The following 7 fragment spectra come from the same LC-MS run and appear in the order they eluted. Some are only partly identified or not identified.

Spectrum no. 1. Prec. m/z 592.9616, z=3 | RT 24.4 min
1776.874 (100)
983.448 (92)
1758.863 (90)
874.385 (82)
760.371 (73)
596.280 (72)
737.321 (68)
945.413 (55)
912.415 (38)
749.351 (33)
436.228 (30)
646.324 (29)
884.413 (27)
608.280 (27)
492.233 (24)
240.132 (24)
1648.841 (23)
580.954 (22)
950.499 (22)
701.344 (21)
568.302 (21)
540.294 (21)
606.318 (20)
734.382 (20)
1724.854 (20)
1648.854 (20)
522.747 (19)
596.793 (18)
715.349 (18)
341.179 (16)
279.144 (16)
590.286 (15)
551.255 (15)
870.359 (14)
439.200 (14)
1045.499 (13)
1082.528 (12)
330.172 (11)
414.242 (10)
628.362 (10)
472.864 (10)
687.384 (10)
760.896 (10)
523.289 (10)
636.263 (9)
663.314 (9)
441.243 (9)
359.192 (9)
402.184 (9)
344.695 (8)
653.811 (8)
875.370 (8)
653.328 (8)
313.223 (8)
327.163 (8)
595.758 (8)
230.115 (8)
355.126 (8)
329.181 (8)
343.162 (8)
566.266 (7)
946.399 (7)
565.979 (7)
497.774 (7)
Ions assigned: y3 +NFR = 436.228, y4 +D = 551.255, y5 +G = 608.280, y6 +E = 737.321, y7 +H = 874.385, y8 +A = 945.413, y9²⁺ +V = 522.747, y10²⁺ +F = 596.280, y13²⁺ +TQV = 760.371, b3 +EKT = 359.192, y12-NH3²⁺ = 701.344, b2-H2O = 240.132, b3-H2O = 341.179, b5-H2O = 568.302, prec = 1776.874, internal TQV = 329.181
Candidate sequences:
- EKTQVFVAHEGDNFR - 0.99
Calculated mass: 1775.8591 Da
Measured neutral mass: 1775.863 Da

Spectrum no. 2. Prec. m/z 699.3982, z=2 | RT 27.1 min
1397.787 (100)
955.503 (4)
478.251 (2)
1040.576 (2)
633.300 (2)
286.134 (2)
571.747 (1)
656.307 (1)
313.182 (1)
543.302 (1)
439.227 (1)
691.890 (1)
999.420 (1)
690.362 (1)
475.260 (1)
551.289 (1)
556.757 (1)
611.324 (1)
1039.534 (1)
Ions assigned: y9²⁺ = 543.302, b4 = 313.182, b10 = 1039.534, y8-NH3 = 955.503, y8-NH3²⁺ = 478.251, prec = 1397.787
Candidate sequences:
- VAAAIQVDRDIAR - 0.60
Measured neutral mass: 1396.782 Da

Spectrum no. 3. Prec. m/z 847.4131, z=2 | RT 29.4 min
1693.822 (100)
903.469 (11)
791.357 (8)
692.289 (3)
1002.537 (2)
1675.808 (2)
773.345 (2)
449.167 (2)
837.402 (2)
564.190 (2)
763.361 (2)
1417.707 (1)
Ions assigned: y8 = 903.469, y9 +V = 1002.537, y13 = 1417.707, b4 = 449.167, b5 +D = 564.190, b6 +K = 692.289, b7 +V = 791.357, b7-H2O = 773.345, a7 = 763.361, prec = 1693.822
Candidate sequences:
- FEGDDKVPASQLMTR - 0.90
Calculated mass: 1692.8141 Da
Measured neutral mass: 1692.812 Da

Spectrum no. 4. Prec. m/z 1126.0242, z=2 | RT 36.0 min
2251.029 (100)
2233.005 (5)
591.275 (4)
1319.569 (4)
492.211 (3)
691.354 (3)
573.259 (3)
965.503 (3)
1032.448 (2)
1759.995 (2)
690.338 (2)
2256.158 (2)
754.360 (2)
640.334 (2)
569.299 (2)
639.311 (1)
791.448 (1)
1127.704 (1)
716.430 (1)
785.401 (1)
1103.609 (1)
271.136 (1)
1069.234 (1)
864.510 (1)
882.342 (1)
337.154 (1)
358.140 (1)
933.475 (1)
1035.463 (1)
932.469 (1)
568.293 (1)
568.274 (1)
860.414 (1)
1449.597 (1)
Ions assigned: y5 = 568.293, y7 +DA = 754.360, y9 +YD = 1032.448, y12 +GET = 1319.569, b5 = 492.211, b6 +V = 591.275, b7 +V = 690.338, b9 +IE = 932.469, b6-H2O = 573.259, prec = 2251.029, b9 13C = 933.475
Candidate sequences:
- DFGATVVIEGETYDDANAHAR - 0.90
Calculated mass: 2250.0189 Da
Measured neutral mass: 2250.034 Da

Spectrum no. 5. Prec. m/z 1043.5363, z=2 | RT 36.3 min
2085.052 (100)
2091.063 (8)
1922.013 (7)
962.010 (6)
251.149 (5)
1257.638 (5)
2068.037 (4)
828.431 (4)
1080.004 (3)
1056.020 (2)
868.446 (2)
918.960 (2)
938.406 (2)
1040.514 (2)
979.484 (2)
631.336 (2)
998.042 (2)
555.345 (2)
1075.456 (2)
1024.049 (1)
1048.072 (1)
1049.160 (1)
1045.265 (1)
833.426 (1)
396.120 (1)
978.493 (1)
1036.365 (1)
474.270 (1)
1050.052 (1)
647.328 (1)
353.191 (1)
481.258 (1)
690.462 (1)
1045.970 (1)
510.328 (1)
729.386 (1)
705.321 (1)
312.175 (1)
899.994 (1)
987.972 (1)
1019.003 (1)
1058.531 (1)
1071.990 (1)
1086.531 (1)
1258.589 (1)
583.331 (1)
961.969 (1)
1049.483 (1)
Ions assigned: y2 +HR = 312.175, y5 +PTH = 647.328, y6 +W = 833.426, b2 +IH = 251.149, b7 = 828.431, b4-H2O = 481.258, b9-H2O = 978.493
Candidate sequences:
- IHTFTIDPATGVWPTHHR - 0.90
Calculated mass: 2085.0544 Da
Measured neutral mass: 2085.058 Da

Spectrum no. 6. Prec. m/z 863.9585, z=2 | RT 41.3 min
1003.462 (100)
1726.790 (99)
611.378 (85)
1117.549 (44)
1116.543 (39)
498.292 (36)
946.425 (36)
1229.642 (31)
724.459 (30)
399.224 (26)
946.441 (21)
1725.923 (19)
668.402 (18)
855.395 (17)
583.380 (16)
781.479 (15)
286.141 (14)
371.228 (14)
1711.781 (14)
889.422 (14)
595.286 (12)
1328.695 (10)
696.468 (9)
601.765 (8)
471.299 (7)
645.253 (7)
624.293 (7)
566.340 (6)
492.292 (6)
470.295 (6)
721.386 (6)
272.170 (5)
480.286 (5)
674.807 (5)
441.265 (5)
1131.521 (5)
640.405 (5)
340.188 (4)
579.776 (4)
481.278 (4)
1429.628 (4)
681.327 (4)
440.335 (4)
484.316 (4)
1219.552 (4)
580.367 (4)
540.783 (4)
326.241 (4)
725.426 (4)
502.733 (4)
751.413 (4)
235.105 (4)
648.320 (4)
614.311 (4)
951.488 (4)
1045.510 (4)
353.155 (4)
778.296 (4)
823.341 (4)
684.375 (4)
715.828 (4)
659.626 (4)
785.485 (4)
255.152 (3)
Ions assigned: y8 = 889.422, y9 +G = 946.441, y10 +G = 1003.462, y11 +I = 1116.543, y12 +I = 1229.642, y13 +V = 1328.695, y14²⁺ +I = 721.386, b3 +GLD = 286.141, b4 +I = 399.224, b5 +V = 498.292, b6 +I = 611.378, b7 +I = 724.459, b8 +G = 781.479, b5-H2O = 480.286, a4 = 371.228, a5 = 470.295, a6 = 583.380, a7 = 696.468, internal IVI = 326.241, y11 13C = 1117.549
Candidate sequences:
- GLDIVIIGGPQESAMAR - 0.90
Calculated mass: 1725.9084 Da
Measured neutral mass: 1725.902 Da

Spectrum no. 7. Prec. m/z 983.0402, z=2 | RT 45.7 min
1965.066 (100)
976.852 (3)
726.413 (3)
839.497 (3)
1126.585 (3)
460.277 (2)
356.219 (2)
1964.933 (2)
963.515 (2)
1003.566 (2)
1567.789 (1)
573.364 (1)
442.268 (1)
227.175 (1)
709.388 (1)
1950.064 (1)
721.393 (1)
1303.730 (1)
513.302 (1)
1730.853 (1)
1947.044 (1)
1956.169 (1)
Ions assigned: y4 = 460.277, y5 +I = 573.364, y9 = 963.515, y10 +Y = 1126.585, b7 = 726.413, b8 +I = 839.497, y4-H2O = 442.268, b7-NH3 = 709.388, prec = 1965.066
Candidate sequences:
- KAVAENIIYGAFDILEAK - 0.90
Calculated mass: 1964.0619 Da
Measured neutral mass: 1964.066 Da

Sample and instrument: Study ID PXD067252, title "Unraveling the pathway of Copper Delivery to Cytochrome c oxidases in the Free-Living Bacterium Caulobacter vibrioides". organism=Caulobacter vibrioides NA1000. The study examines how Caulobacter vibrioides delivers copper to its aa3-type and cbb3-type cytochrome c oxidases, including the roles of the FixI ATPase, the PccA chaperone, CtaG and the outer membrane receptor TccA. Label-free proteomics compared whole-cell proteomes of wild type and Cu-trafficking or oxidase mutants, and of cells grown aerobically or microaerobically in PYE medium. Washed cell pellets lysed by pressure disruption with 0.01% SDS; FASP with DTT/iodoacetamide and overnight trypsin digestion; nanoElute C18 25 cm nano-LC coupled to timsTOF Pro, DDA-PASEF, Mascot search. Sample details: strain: NA1000; material: whole cells. Digestion: trypsin. Instrument = timsTOF Pro.